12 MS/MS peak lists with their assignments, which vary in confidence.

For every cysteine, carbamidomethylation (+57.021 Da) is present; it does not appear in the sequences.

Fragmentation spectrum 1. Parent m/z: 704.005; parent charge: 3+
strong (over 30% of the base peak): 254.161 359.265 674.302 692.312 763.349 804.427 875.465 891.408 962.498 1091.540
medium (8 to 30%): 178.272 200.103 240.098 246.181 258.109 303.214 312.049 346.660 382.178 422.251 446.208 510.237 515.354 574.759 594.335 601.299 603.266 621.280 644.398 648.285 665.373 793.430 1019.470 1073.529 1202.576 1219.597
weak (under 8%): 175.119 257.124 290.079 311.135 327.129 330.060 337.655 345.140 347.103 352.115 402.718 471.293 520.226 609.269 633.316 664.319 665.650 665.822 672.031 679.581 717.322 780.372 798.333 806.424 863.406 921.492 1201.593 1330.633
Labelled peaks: 246.18 = y2 +VK | 359.27 = y3 +L | 515.35 = y5 +GV | 644.40 = y6 +E | 804.43 = y7 +C | 402.72 = y7^2 | 875.47 = y8 +A | 962.50 = y9 +S | 1091.54 = y10 +E | 1219.60 = y11 +Q | 254.16 = b2 +RP | 520.23 = b4 +S[+79.9663]V | 621.28 = b5 +T | 692.31 = b6 +A | 346.66 = b6^2 | 763.35 = b7 +A | 382.18 = b7^2 | 891.41 = b8 +Q | 446.21 = b8^2 | 1019.47 = b9 +Q | 510.24 = b9^2 | 574.76 = b10^2 +E | 798.33 = b14^2 | 1073.53 = y10-H2O | 1201.59 = y11-H2O | 1202.58 = y11-NH3 | 601.30 = y11-H2O^2 | 1330.63 = y12-NH3 | 665.82 = y12-NH3^2 | 422.25 = b4-H3PO4 | 603.27 = b5-H2O | 594.34 = b6-H3PO4 | 674.30 = b6-H2O | 337.66 = b6-H2O^2 | 665.37 = b7-H3PO4 | 793.43 = b8-H3PO4 | 921.49 = b9-H3PO4 | 609.27 = b11-H2O^2 | 664.32 = a6 | 863.41 = a8 | 200.10 = int(AQ) | 240.10 = int(QE-H2O) | 257.12 = int(QQ) | 258.11 = int(QE) | 290.08 = int(CE) | 327.13 = int(QES-H2O) | 345.14 = int(QES) | 347.10 = int(CEG)
Ranked matches:
1. RPS[+79.9663]VTAAQQESACEGVLVK | 99%
Calculated monoisotopic mass: 2108.9926 Da
Explained intensity: 89%
Measured neutral mass: 2108.993 Da

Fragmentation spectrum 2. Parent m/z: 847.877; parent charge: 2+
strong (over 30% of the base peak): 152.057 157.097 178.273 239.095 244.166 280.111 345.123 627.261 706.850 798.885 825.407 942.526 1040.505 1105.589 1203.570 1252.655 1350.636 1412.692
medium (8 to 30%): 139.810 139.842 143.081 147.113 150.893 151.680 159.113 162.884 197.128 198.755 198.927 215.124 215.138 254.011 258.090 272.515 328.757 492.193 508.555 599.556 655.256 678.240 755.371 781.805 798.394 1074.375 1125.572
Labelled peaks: 147.11 = y1 +K | 244.17 = y2 +P | 825.41 = y7 | 1040.51 = y9 +SQ | 1203.57 = y10 +Y | 1350.64 = y11 +F | 345.12 = b3 +SPC | 492.19 = b4 +F | 655.26 = b5 +Y | 942.53 = y9-H3PO4 | 1105.59 = y10-H3PO4 | 1252.66 = y11-H3PO4 | 1412.69 = y12-H3PO4 | 706.85 = y12-H3PO4^2 | 755.37 = y13-H3PO4^2 | 157.10 = a2 | 627.26 = a5 | 798.89 = parent-H3PO4^2 | 197.13 = int(TL-H2O) | 215.14 = int(TL) | 258.09 = int(PC)
Ranked matches:
1. SPCFYSQTLSLS[+79.9663]PK | 75%
2. SPCFYSQTLS[+79.9663]LSPK | 20%
Localization is not certain.
Measured neutral mass: 1693.739 Da

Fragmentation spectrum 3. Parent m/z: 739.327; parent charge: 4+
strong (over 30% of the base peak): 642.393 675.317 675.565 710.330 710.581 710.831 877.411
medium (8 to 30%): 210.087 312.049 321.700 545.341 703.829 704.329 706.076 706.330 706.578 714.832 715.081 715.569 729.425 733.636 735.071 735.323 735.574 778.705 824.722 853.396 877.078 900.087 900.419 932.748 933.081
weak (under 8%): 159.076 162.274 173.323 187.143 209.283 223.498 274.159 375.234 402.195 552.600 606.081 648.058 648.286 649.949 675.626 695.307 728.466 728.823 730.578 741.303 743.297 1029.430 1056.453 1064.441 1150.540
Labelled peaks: no assignments
Ranked matches: none found
Measured neutral mass: 2953.279 Da

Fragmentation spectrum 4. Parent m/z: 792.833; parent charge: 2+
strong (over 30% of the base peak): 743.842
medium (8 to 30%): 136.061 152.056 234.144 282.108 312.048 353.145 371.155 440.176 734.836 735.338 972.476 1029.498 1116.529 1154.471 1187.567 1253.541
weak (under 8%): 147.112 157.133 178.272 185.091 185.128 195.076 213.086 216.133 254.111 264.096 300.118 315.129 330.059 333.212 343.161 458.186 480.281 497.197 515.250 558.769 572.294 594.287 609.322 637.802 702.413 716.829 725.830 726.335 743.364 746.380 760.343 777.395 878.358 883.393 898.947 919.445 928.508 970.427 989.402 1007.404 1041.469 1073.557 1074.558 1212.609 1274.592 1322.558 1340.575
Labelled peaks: 147.11 = y1 +K | 234.14 = y2 +S | 333.21 = y3 +V | 480.28 = y4 +F | 609.32 = y5 +E | 746.38 = y6 +H | 972.48 = y8 +PE | 1029.50 = y9 +G | 515.25 = y9^2 | 1116.53 = y10 +S | 558.77 = y10^2 | 1187.57 = y11 +A | 594.29 = y11^2 | 1274.59 = y12 +S | 637.80 = y12^2 | 216.13 = y2-H2O | 213.09 = b2-H3PO4 | 300.12 = b3-H3PO4 | 371.16 = b4-H3PO4 | 458.19 = b5-H3PO4 | 878.36 = b9-H3PO4 | 1007.40 = b10-H3PO4 | 1154.47 = b11-H3PO4 | 1253.54 = b12-H3PO4 | 1340.58 = b13-H3PO4 | 743.84 = parent-H3PO4^2
Ranked matches:
1. [+42.0106]-S[+79.9663]TSASGPEHEFVSK | 75%
2. [+42.0106]-ST[+79.9663]SASGPEHEFVSK | 25%
Localization is not certain.
Measured neutral mass: 1583.651 Da

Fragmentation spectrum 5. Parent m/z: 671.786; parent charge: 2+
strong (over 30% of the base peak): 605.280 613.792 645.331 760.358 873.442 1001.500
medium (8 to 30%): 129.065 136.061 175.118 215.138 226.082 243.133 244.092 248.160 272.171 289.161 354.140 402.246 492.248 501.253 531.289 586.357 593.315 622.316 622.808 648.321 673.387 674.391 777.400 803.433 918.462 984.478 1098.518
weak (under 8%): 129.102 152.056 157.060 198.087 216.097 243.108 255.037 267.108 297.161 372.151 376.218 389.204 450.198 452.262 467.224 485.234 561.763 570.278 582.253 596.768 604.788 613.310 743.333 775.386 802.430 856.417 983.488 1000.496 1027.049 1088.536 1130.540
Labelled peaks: no assignments
Ranked matches: not identified
Measured neutral mass: 1341.557 Da

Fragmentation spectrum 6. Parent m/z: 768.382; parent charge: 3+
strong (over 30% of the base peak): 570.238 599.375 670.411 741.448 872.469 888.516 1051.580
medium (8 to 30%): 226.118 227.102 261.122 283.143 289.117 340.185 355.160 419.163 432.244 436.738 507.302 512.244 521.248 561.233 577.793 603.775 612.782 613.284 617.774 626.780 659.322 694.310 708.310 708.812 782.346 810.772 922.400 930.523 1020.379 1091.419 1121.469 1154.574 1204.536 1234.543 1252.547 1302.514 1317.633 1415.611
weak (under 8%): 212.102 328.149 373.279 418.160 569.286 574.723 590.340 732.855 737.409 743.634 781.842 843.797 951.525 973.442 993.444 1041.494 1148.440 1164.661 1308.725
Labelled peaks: 373.28 = y3 +LLK | 599.38 = y5 +PE | 670.41 = y6 +A | 741.45 = y7 +A | 888.52 = y8 +F | 1051.58 = y9 +Y | 1164.66 = y10 +L | 1308.73 = y12 +GS | 507.30 = b4 | 570.24 = b9^2 | 1252.55 = b10 +L | 626.78 = b10^2 | 1415.61 = b11 +Y | 708.31 = b11^2 | 781.84 = b12^2 +F | 590.34 = b5-H3PO4 | 737.41 = b6-H3PO4 | 1041.49 = b9-H3PO4 | 521.25 = b9-H3PO4^2 | 561.23 = b9-H2O^2 | 1154.57 = b10-H3PO4 | 1234.54 = b10-H2O | 577.79 = b10-H3PO4^2 | 617.77 = b10-H2O^2 | 1317.63 = b11-H3PO4 | 659.32 = b11-H3PO4^2 | 732.86 = b12-H3PO4^2 | 227.10 = int(PE) | 340.19 = int(PEL) | 708.81 = b11^2 iso1 | 782.35 = b12^2 iso1
Ranked matches:
1. KQLHT[+79.9663]FCGSLYFAAPELLK | 98%
Calculated monoisotopic mass: 2302.1221 Da
Explained intensity: 65%
Measured neutral mass: 2302.124 Da

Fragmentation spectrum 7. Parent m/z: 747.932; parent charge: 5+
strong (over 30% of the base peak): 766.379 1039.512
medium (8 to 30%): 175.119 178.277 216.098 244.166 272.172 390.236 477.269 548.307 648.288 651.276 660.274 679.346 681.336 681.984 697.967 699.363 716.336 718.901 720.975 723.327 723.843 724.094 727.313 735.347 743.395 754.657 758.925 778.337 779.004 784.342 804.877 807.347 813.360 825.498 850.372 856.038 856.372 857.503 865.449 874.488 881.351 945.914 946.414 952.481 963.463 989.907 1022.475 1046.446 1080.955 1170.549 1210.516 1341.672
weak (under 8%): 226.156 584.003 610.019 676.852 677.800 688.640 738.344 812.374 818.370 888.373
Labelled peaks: no assignments
Ranked matches: no peptide assigned
Measured neutral mass: 3734.624 Da

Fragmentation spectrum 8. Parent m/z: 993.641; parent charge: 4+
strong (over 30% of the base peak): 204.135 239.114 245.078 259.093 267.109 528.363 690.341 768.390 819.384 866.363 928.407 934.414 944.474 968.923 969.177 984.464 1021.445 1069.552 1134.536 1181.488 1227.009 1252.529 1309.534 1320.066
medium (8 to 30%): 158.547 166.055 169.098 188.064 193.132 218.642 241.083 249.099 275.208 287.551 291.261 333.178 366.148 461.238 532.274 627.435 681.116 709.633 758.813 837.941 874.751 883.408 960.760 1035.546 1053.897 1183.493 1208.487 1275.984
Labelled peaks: no assignments
Ranked matches: unidentified
Measured neutral mass: 3970.535 Da

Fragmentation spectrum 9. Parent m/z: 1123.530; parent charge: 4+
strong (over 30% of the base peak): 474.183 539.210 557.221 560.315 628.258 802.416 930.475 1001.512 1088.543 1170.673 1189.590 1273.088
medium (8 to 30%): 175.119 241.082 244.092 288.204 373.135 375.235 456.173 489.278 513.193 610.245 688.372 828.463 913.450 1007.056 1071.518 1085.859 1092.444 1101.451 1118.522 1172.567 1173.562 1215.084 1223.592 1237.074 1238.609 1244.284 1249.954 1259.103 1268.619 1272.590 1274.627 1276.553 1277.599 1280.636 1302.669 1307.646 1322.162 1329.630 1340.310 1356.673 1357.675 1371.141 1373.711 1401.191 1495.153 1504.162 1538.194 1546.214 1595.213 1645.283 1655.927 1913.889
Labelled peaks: no assignments
Ranked matches: unknown
Measured neutral mass: 4490.091 Da

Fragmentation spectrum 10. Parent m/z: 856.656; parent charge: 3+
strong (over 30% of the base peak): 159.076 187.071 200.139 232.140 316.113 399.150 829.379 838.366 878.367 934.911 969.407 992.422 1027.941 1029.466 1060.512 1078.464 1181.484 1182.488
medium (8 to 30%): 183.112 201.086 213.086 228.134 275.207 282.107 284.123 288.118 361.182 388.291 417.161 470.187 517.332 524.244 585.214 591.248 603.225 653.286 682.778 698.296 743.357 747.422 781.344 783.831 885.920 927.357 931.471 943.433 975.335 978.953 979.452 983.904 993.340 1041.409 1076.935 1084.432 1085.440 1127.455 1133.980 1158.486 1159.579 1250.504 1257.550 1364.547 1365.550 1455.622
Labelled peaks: 232.14 = y2 +GR | 361.18 = y3 +E | 524.24 = y4 +Y | 653.29 = y5 +E | 781.34 = y6 +Q | 838.37 = y7 +G | 969.41 = y8 +M | 1084.43 = y9 +D | 1181.48 = y10 +P | 591.25 = y10^2 | 228.13 = b2 +NI | 993.34 = b9 | 1250.50 = y11-H3PO4 | 1364.55 = y12-H3PO4 | 682.78 = y12-H3PO4^2 | 975.34 = b9-H2O | 200.14 = a2 | 1085.44 = y9 iso1 | 1182.49 = y10 iso1 | 1365.55 = y12-H3PO4 iso1
Ranked matches:
1. NISM[+15.9949]DDDDALNS[+79.9663]PDMGQEYEGR | 98%
Calculated monoisotopic mass: 2566.9465 Da
Explained intensity: 32%
Measured neutral mass: 2566.946 Da

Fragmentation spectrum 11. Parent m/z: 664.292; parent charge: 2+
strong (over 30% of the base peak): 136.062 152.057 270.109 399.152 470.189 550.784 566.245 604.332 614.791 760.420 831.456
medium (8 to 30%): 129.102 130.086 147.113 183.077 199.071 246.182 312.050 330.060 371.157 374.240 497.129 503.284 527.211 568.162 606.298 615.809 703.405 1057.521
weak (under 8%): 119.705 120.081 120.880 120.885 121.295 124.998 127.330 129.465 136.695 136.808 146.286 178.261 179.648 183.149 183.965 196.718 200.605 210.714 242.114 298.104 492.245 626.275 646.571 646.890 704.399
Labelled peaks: 147.11 = y1 +K | 246.18 = y2 +V | 374.24 = y3 +Q | 503.28 = y4 +E | 604.33 = y5 +T | 703.41 = y6 +V | 760.42 = y7 +G | 831.46 = y8 +A | 497.13 = b4 | 568.16 = b5 +A | 129.10 = y1-H2O | 130.09 = y1-NH3 | 550.78 = y11-H3PO4^2 | 183.08 = b2-H2O | 270.11 = b3-H3PO4 | 399.15 = b4-H3PO4 | 470.19 = b5-H3PO4 | 527.21 = b6-H3PO4 | 626.28 = b7-H3PO4 | 704.40 = y6 iso1
Ranked matches:
1. [+42.0106]-SAS[+79.9663]EAGVTEQVK | 85%
2. [+42.0106]-S[+79.9663]ASEAGVTEQVK | 15%
Localization is not certain.
Calculated monoisotopic mass: 1326.5704 Da
Explained intensity: 61%
Measured neutral mass: 1326.569 Da

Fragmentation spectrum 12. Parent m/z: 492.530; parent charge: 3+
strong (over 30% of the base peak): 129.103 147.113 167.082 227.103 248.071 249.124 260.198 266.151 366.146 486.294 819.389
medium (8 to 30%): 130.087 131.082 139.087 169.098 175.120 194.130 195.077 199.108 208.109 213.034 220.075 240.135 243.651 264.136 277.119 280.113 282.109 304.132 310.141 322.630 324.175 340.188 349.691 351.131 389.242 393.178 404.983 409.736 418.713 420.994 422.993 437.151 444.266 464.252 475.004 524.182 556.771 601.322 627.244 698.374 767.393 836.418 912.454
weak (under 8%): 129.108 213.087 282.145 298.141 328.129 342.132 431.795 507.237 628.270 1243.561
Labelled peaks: 147.11 = y1 +K | 260.20 = y2 +L | 389.24 = y3 +E | 486.29 = y4 +P | 243.65 = y4^2 | 601.32 = y5 +D | 698.37 = y6 +P | 349.69 = y6^2 | 248.07 = b2 +SC | 524.18 = b4 +FE | 129.10 = y1-H2O | 130.09 = y1-NH3 | 767.39 = y7-H3PO4 | 220.08 = a2 | 310.14 = int(PDP) | 340.19 = int(PEL) | 342.13 = int(DPE) | 437.15 = int(CFE)
Ranked matches:
1. SCFESS[+79.9663]PDPELK | 75%
2. SCFES[+79.9663]SPDPELK | 25%
Localization is not certain.
Measured neutral mass: 1474.568 Da

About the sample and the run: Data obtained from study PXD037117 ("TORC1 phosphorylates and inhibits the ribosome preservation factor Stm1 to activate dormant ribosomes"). The study's record names Saccharomyces cerevisiae and Homo sapiens. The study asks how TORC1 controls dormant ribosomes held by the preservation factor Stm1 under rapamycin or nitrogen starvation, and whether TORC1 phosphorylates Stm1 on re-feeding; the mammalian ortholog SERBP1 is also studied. The mass spectrometer was Orbitrap Fusion Lumos.